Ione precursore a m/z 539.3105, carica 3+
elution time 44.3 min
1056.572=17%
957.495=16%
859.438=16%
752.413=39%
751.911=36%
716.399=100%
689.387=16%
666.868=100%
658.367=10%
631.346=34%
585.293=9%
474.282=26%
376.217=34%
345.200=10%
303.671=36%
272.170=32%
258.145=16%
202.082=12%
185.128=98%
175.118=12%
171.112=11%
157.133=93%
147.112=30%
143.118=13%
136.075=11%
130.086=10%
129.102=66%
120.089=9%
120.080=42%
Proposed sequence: LAVAFRVPGLTDTQK, 0.99
Molecular formula: C73H122N20O21; Theoretical neutral mass: 1614.9093 Da; Precursor error: +0.2 ppm; Share of listed intensity explained: 80%; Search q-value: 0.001; Protein match: N-acetylmuramoyl-L-alanine amidase (C5615_17910, A0A2S8IQL9); Protein positions: 462-476; Measured neutral mass: 1614.910 Da; Residues whose order the peaks leave open: F5-V7, P8-D12, T13-Q14
Fragment matches: Imm-F 120.08, y1-H2O+ 129.10, y1-NH3+ 130.09, int AV-CO 143.12, y1+ 147.11, a2+ 157.13, int AV 171.11, b2+ 185.13, y2-NH3+ 258.15, y3+ 376.22, int VAFR 474.28, y11++ 631.35, y12++ 666.87, y13++ 716.40, y14++ 751.91, y14++ isotope 752.41, y8+ 859.44

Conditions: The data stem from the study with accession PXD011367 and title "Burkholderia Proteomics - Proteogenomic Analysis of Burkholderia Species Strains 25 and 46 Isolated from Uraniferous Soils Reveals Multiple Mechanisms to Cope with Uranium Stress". The sample originates from Burkholderia sp. H5.7(2011). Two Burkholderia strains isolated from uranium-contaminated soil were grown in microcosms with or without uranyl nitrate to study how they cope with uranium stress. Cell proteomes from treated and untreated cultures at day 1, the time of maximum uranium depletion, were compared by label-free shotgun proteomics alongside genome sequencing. Recorded for this sample: strain: SRS-46; genome: SAMN08567954; material: cells; treatment: uranyl nitrate; dose: 1000 µM uranium; time: 1 day; medium: 4 M medium with 0.04% yeast extract. The digestion used trypsin. Measured on Q Exactive.